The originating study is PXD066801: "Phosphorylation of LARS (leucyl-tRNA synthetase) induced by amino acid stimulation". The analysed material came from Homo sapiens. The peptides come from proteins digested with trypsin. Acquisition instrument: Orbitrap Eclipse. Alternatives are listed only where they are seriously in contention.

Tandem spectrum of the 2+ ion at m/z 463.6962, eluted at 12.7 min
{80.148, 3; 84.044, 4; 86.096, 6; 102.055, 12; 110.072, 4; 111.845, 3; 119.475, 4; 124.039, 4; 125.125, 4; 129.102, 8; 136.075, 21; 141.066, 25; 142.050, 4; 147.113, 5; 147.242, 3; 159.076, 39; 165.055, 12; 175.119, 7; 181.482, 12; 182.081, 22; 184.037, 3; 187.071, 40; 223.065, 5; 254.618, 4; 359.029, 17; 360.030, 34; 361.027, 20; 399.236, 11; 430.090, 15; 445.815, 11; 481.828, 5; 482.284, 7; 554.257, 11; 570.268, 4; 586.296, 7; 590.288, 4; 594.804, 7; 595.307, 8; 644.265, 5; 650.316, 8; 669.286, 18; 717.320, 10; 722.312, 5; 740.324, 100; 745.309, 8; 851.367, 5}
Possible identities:
1. GEADRDTY | firm
Formula: C37H55N11O17; Calculated mass: 925.3777 Da; Precursor error: +0.1 ppm; Backbone bonds with an ion: 5 of 7; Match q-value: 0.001; Protein's organism: Homo sapiens; Observed mass: 925.378 Da; Termini: one end was not made by the enzyme
Fragment ions:
{80.148, 3 ?; 84.044, 4 imm. E-H2O; 86.096, 6 ?; 102.055, 12 imm. E; 110.072, 4 ?; 111.845, 3 ?; 119.475, 4 ?; 124.039, 4 ?; 125.125, 4 ?; 129.102, 8 ?; 136.075, 21 imm. Y; 141.066, 25 ?; 142.050, 4 ?; 147.113, 5 ?; 147.242, 3 ?; 159.076, 39 a2; 165.055, 12 ?; 175.119, 7 ?; 181.482, 12 ?; 182.081, 22 y1; 184.037, 3 ?; 187.071, 40 b2; 223.065, 5 ?; 254.618, 4 ?; 359.029, 17 ?; 360.030, 34 ?; 361.027, 20 ?; 399.236, 11 ?; 430.090, 15 ?; 445.815, 11 ?; 481.828, 5 ?; 482.284, 7 ?; 554.257, 11 y4; 570.268, 4 ?; 586.296, 7 ?; 590.288, 4 ?; 594.804, 7 ?; 595.307, 8 ?; 644.265, 5 b6; 650.316, 8 ?; 669.286, 18 y5; 717.320, 10 a7; 722.312, 5 y6-H2O; 740.324, 100 y6; 745.309, 8 b7; 851.367, 5 ?}